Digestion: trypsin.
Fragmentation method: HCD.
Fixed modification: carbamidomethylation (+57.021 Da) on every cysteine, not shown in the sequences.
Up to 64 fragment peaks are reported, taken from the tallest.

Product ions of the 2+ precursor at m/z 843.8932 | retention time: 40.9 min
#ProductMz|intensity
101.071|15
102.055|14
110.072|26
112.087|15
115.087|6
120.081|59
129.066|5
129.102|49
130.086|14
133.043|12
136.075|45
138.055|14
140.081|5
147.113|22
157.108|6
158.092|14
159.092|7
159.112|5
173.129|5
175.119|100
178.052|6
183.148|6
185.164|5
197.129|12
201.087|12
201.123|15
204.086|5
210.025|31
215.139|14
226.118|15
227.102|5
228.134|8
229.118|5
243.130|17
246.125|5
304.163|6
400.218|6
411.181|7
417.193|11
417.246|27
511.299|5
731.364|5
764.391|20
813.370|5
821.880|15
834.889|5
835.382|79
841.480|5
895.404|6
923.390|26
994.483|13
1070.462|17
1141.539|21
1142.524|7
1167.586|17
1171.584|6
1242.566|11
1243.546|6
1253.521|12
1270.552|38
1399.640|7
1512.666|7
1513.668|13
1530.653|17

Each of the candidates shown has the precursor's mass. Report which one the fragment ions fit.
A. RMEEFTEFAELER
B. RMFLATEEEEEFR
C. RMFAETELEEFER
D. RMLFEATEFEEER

Choice A, RMEEFTEFAELER.

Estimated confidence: 0.99
Ions assigned:
175.119 → y1
304.163 → y2
417.246 → y3
764.391 → y6
994.483 → y8
1141.539 → y9
1399.640 → y11
417.193 → b3
923.390 → b7
1070.462 → b8
1270.552 → b10
1512.666 → b12
157.108 → y1-H2O
158.092 → y1-NH3
400.218 → y3-NH3
1513.668 → y12-NH3
1253.521 → b10-NH3
895.404 → a7
834.889 → precursor-H2O^2+
835.382 → precursor-NH3^2+
201.087 → internal-AE
102.055 → immonium E
112.087 → immonium R-NH3
120.081 → immonium F